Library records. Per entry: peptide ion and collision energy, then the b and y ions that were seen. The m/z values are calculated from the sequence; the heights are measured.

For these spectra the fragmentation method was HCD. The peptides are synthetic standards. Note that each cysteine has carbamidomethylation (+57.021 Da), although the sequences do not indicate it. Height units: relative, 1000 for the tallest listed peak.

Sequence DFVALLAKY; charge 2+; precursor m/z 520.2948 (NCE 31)
182.0812 <140> (y1);
263.1026 <1000> (b2);
310.1761 <340> (y2);
362.1711 <290> (b3);
381.2133 <290> (y3);
433.2082 <220> (b4);
494.2973 <270> (y4);
546.2922 <120> (b5);
607.3813 <220> (y5);
659.3763 <100> (b6);
678.4185 <540> (y6);
777.4869 <360> (y7)

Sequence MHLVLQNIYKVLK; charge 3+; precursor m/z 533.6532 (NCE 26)
147.1128 <190> (y1);
260.1969 <90> (y2);
269.1067 <770> (b2);
297.6752 <20> (b5++);
325.7154 <40> (y5++);
359.2653 <90> (y3);
361.7045 <90> (b6++);
382.1907 <250> (b3);
382.2574 <50> (y6++);
418.7260 <120> (b7++);
439.2789 <50> (y7++);
475.2680 <30> (b8++);
481.2592 <230> (b4);
487.3603 <100> (y4);
503.3082 <70> (y8++);
556.7997 <40> (b9++);
559.8502 <190> (y9++);
594.3432 <260> (b5);
609.3845 <300> (y10++);
650.4236 <610> (y5);
665.9265 <1000> (y11++);
670.3814 <100> (b11++);
722.4018 <150> (b6);
726.9234 <30> (b12++);
734.4559 <320> (y12++);
763.5076 <140> (y6);
836.4447 <300> (b7);
877.5505 <230> (y7);
949.5288 <60> (b8);
1005.6091 <80> (y8);
1112.5922 <50> (b9);
1118.6932 <40> (y9)

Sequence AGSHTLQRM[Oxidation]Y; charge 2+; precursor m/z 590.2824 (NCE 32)
182.0812 <250> (y1);
353.1568 <375> (b4);
426.2278 <411> (b8++);
454.2045 <393> (b5);
482.7371 <500> (y7++);
499.7455 <232> (b9++);
526.2531 <268> (y8++);
554.7639 <214> (y9++);
567.2885 <196> (b6);
613.2762 <357> (y4);
695.3471 <143> (b7);
726.3604 <589> (y5);
827.4080 <1000> (y6);
964.4669 <143> (y7)